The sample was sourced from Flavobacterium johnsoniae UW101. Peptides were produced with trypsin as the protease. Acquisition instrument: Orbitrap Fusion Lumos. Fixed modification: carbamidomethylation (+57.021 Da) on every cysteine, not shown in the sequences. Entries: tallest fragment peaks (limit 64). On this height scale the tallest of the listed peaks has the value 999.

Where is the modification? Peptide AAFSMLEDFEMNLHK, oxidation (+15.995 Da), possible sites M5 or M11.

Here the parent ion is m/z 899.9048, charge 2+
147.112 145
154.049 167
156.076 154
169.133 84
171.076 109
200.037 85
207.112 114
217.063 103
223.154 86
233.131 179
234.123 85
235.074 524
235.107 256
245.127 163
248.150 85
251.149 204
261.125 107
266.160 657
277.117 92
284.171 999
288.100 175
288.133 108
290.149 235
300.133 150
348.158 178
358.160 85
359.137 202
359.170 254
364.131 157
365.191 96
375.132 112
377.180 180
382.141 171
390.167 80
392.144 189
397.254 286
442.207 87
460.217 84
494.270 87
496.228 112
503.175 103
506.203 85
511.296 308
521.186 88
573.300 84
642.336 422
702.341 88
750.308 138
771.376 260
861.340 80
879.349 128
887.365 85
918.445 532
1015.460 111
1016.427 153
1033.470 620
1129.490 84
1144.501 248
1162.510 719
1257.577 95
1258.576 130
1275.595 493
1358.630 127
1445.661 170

Judged by y7 at 918.445, y8 at 1033.470 and y9 at 1162.510, the fit is to M5 and not to M11. So it is M5: AAFSM(ox)LEDFEMNLHK.

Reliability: very strong, 99%
Fragment ions:
* 147.112 = y1
* 207.112 = FS-28 internal
* 217.063 = SM(ox)-18 internal
* 223.154 = LH-28 internal
* 233.131 = M(ox)L-28 internal
* 235.074 = SM(ox) internal
* 235.107 = FS internal
* 251.149 = LH internal
* 261.125 = M(ox)L internal
* 266.160 = y2-18
* 277.117 = FE internal
* 284.171 = y2
* 290.149 = b3
* 348.158 = SM(ox)L internal
* 358.160 = LED internal
* 359.170 = b4-18
* 364.131 = FSM(ox)-18 internal
* 365.191 = NLH internal
* 375.132 = EMN internal
* 377.180 = b4
* 382.141 = FSM(ox) internal
* 390.167 = M(ox)LE internal
* 392.144 = EDF internal
* 397.254 = y3
* 460.217 = b5-64
* 494.270 = y4-17
* 496.228 = MNLH internal
* 506.203 = b5-18
* 511.296 = y4
* 521.186 = EDFE internal
* 573.300 = b6-64
* 642.336 = y5
* 702.341 = b7-64
* 771.376 = y6
* 918.445 = y7
* 1015.460 = y8-18
* 1033.470 = y8
* 1144.501 = y9-18
* 1162.510 = y9
* 1257.577 = y10-18
* 1258.576 = y10-17
* 1275.595 = y10
* 1358.630 = y11-64
* 1445.661 = y12-64